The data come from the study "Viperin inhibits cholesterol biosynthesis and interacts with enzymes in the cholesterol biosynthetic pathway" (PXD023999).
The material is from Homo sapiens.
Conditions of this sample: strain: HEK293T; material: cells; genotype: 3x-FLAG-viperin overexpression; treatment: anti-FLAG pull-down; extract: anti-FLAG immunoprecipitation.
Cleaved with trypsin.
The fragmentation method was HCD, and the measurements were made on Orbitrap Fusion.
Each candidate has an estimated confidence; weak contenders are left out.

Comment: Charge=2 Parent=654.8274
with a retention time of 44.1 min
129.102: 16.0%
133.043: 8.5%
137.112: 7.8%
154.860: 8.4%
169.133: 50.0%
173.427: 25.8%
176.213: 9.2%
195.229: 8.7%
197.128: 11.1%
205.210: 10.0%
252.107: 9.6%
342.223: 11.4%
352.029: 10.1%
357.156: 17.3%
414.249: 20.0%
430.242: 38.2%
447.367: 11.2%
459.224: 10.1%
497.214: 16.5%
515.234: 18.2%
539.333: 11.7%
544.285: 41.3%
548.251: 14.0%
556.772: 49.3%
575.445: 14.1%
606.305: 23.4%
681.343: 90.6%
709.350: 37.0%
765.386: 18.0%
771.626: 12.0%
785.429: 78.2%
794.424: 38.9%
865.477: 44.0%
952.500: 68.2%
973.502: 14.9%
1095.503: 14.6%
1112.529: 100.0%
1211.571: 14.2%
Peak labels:
mz,ion
430.242,y4
544.285,y5
681.343,y6
794.424,y7
865.477,y8
952.500,y9
1112.529,y10
556.772,y10++
1211.571,y11
606.305,y11++
197.128,b2
357.156,b3
515.234,b5
765.386,b7
1095.503,y10-NH3
548.251,y10-NH3++
497.214,b5-H2O
169.133,a2
133.043,Imm-C(cam)
Peptide matches: {"PVC(+57.02)SAIHNPTGR": 0.99}
Modifications: carbamidomethylation on C3
Mass error: -0.2 ppm
Share of listed intensity explained: 67%
Bond coverage: 8 of 11
Protein: Protein arginine N-methyltransferase 5 (PRMT5, O14744)
Neutral mass: 1307.640 Da
Termini: one end was not made by the enzyme
Order taken from the database: P9-R12